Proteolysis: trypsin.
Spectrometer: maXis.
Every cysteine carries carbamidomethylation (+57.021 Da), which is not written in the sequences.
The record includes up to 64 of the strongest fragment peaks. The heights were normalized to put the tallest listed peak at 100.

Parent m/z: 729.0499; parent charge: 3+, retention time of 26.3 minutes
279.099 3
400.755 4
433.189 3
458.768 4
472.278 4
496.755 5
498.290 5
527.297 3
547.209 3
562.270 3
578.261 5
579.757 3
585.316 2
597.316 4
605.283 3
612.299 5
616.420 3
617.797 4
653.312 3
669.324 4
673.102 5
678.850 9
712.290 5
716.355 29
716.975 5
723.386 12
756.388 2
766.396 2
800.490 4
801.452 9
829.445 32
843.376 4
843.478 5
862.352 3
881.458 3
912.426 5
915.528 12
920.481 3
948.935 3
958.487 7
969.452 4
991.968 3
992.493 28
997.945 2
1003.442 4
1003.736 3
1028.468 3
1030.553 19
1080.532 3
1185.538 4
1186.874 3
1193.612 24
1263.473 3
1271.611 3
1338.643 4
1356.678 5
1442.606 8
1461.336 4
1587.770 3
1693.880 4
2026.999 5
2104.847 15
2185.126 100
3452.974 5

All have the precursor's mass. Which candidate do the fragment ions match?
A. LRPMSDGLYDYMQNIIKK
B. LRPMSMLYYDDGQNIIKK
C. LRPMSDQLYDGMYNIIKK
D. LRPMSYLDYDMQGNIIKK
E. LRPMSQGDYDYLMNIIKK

Answer: B

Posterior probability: 90%
Marked peaks: 800.490 -> y7, 400.755 -> y7²⁺, 915.528 -> y8, 1030.553 -> y9, 1193.612 -> y10, 597.316 -> y10²⁺, 1356.678 -> y11, 678.850 -> y11²⁺, 958.487 -> y16²⁺, 498.290 -> b4, 585.316 -> b5, 716.355 -> b6, 829.445 -> b7, 992.493 -> b8, 496.755 -> b8²⁺, 1338.643 -> y11-H2O, 801.452 -> a7, 2185.126 -> precursor